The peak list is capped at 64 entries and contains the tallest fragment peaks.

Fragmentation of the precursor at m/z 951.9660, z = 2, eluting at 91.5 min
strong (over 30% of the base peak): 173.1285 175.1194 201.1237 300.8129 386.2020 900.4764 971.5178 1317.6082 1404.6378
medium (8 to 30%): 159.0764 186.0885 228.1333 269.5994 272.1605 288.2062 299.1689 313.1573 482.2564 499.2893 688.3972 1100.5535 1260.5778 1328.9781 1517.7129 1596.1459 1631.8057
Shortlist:
  TVANLSGC[+57.0215]EAPDSEALIR | 99%
Mods: carbamidomethylation on C8; Mass error: +1.1 ppm; Matched intensity: 87%; Cleavages seen: 12 of 17; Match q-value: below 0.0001; Observed mass: 1901.917 Da; Residues whose order the peaks leave open: T1-V2, P11-D12, S13-L16
Ions assigned: 175.1194 [y1], 288.2062 [y2], 688.3972 [y6], 900.4764 [y8], 971.5178 [y9], 1100.5535 [y10], 1260.5778 [y11], 1317.6082 [y12], 1404.6378 [y13], 1517.7129 [y14], 201.1237 [b2], 272.1605 [b3], 386.2020 [b4], 499.2893 [b5], 482.2564 [b5-NH3], 173.1285 [a2], 186.0885 [internal AN], 228.1333 [internal NL], 299.1689 [internal ANL]

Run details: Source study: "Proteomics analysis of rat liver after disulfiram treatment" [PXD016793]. Sample: Rattus norvegicus. Recorded for this sample: strain: Sprague-Dawley; material: liver; treatment: disulfiram; dose: 100 mg/kg body weight; medium: standard diet; time: 12 weeks. Proteins were proteolysed with trypsin. Precursors were fragmented using HCD; instrument: Q Exactive.